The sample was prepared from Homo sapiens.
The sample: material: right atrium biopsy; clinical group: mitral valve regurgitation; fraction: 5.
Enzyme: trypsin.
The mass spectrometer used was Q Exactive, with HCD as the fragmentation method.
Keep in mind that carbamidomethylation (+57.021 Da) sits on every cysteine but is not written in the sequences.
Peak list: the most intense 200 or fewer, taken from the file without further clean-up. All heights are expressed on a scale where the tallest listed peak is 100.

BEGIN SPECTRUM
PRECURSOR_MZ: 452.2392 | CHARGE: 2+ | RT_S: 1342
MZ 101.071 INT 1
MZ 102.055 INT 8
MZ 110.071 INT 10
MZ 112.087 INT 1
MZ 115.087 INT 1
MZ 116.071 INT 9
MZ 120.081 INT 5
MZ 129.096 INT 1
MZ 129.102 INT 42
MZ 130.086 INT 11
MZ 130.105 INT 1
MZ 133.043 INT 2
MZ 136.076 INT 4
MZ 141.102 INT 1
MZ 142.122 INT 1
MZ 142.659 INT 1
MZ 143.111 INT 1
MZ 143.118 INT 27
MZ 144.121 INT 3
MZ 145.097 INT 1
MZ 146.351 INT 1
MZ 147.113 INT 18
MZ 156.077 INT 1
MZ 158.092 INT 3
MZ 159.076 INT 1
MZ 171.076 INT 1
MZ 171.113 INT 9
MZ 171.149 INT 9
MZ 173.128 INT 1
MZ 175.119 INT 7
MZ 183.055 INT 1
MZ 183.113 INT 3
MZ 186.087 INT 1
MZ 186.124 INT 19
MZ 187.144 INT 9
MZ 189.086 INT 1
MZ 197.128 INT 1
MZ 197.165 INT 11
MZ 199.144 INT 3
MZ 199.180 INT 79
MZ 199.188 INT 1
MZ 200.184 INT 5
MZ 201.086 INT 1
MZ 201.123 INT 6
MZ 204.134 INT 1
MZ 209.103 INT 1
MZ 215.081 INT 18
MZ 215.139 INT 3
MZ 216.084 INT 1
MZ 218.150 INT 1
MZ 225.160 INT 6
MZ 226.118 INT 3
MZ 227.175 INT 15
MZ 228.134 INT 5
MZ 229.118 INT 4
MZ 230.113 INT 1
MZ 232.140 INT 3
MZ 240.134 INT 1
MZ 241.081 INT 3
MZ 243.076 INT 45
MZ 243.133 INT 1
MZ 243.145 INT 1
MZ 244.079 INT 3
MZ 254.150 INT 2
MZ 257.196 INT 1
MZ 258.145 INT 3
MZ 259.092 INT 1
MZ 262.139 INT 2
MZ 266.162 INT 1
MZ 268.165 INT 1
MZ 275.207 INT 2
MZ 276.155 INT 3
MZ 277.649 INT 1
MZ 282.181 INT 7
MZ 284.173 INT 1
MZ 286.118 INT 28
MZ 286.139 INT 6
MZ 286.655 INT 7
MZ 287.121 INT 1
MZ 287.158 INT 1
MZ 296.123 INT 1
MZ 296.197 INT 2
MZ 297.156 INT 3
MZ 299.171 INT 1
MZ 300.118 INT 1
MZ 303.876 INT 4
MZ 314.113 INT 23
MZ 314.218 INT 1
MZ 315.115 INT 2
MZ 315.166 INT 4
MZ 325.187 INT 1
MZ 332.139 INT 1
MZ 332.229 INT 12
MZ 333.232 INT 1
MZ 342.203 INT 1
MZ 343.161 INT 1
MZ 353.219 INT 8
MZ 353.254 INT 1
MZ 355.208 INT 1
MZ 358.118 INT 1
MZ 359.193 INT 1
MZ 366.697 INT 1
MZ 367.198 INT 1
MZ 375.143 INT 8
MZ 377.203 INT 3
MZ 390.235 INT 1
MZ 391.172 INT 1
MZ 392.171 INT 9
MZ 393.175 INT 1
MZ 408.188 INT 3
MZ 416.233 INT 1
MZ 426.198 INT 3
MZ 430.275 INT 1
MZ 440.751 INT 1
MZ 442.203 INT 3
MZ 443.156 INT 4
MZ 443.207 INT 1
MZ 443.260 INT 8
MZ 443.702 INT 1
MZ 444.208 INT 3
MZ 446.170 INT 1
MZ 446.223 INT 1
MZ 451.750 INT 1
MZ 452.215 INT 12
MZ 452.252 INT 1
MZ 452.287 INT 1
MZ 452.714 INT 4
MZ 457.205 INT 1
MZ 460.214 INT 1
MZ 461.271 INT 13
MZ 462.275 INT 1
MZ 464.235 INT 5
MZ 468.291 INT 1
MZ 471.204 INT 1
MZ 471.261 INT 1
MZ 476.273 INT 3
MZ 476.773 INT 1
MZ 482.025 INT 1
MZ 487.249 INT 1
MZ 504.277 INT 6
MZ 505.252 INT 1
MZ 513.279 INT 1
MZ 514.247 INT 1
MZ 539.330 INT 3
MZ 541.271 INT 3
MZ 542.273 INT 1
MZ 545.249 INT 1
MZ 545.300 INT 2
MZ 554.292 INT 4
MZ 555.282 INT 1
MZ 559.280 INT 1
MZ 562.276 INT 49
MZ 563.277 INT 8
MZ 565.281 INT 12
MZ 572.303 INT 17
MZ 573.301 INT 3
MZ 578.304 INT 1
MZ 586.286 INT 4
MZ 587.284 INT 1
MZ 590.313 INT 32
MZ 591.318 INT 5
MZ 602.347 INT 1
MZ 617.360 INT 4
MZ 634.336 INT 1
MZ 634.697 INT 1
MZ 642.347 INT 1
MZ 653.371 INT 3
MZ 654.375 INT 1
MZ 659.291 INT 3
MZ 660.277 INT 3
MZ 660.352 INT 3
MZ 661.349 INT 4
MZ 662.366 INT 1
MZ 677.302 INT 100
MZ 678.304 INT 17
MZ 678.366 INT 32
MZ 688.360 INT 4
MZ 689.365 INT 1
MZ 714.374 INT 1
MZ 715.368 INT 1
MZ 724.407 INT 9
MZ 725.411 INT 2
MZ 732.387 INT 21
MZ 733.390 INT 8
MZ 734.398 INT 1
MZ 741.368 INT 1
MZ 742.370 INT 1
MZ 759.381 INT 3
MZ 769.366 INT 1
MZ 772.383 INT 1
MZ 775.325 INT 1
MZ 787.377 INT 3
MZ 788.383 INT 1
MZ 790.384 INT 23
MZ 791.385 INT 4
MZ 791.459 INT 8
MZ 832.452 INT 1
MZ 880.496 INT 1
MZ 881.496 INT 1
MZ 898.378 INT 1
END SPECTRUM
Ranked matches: {"IIDGICGR": "99%"}
Chemical formula: C37H66N12O12S
Theoretical neutral mass: 902.4644 Da
Precursor mass error: -0.6 ppm
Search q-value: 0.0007
From protein: COMM domain-containing protein 8 (COMMD8, Q9NX08)
Location: 27-34
Protein's organism: Homo sapiens
Precursor neutral mass: 902.464 Da
Residues whose order the peaks leave open: none
Annotated peaks: 677.302 = y6+, 199.180 = a2+, 562.276 = y5+, 790.384 = y7+, 678.304 = y6+ M+1, 227.175 = b2+, 392.171 = y3+, 563.277 = y5+ M+1, 375.143 = y3-NH3+, 175.119 = y1+, 286.139 = IDG internal, 200.184 = a2+ M+1, 791.385 = y7+ M+1, 659.291 = y6-H2O+, 158.092 = y1-NH3+, 660.277 = y6-NH3+, 232.140 = y2+, 133.043 = immonium C(cam), 545.249 = y5-NH3+, 505.252 = y4+, 112.087 = immonium R-NH3, 772.383 = y7-H2O+, 342.203 = b3+, 446.170 = DGIC internal, 393.175 = y3+ M+1
Further peaks fit a co-eluting peptide: LLLTSTEK/2 at m/z 452.77, with 147.113 = y1+, 276.155 = y2+, 377.203 = y3+, 464.235 = y4+, 565.281 = y5+, 678.366 = y6+